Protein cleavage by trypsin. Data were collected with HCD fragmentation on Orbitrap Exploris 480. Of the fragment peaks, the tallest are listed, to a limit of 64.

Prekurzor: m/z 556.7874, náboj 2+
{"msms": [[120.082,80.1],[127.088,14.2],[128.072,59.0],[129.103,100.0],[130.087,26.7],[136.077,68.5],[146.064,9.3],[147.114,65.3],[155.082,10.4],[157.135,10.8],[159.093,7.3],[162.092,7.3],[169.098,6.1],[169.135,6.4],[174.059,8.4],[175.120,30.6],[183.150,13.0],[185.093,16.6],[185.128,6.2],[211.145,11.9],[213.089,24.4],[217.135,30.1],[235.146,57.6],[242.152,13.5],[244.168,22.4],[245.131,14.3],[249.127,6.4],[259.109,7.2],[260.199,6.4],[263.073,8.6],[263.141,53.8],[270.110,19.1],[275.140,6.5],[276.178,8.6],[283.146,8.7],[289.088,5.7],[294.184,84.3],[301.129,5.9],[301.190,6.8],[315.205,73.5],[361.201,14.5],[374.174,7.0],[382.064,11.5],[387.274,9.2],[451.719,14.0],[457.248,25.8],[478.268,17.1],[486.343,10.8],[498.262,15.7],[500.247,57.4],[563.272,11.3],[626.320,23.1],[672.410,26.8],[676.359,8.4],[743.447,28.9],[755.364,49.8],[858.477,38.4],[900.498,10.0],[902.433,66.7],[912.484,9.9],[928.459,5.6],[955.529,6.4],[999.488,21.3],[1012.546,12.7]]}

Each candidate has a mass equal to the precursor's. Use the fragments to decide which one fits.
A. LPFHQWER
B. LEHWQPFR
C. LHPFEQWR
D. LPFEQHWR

Option D: LPFEQHWR.

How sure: 0.99
Labelled peaks:
120.08  imm F
159.09  imm W
175.12  y1
183.15  a2
211.15  b2
361.20  y2
374.17  internal PFE
451.72  y6++
498.26  y3
500.25  y7++
626.32  y4
755.36  y5
902.43  y6
999.49  y7